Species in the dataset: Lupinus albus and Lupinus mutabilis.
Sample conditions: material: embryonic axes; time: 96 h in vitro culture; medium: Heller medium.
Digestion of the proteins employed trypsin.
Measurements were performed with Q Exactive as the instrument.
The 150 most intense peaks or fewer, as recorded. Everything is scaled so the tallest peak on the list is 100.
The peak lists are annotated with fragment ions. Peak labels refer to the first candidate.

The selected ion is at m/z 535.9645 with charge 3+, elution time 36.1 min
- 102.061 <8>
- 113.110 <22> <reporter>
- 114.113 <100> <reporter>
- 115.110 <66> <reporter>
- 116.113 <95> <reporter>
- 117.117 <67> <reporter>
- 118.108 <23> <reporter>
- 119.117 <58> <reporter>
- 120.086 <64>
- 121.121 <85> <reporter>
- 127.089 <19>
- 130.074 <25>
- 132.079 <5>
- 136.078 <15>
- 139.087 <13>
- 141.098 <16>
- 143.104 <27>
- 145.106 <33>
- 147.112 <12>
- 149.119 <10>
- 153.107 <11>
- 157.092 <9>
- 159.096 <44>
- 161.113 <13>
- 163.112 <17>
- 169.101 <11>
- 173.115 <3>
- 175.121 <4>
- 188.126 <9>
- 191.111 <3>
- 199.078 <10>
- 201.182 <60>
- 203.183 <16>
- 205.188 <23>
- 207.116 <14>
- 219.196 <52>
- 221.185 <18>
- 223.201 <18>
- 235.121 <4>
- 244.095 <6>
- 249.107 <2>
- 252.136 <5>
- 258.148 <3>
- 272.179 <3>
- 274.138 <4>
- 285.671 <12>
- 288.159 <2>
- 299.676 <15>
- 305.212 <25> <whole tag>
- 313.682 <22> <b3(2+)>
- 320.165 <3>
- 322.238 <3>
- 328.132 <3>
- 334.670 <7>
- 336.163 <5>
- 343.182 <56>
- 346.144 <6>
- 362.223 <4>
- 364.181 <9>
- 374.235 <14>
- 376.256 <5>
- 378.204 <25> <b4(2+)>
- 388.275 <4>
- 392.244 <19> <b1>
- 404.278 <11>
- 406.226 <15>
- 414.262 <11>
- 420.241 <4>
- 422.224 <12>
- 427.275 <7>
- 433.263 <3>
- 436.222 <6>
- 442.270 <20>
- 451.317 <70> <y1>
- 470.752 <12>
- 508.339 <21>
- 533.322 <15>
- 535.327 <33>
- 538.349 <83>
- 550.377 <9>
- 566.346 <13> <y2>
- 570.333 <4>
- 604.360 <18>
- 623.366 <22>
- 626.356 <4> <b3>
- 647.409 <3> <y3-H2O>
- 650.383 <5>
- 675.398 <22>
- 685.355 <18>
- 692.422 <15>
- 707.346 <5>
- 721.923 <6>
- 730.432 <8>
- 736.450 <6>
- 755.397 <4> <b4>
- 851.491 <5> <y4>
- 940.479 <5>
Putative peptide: [+304.2054]-SPHEWVDK[+304.2054] (confidence 90%)
Modified residues: an iTRAQ 8-plex tag on the N-terminus and an iTRAQ 8-plex tag on K8
Chemical formula: C59[13C]14H112N18[15N]2O20
Calculated mass: 1604.8772 Da
Error: -3.4 ppm
Share of listed intensity explained: 38%
Bonds covered: 5 of 7
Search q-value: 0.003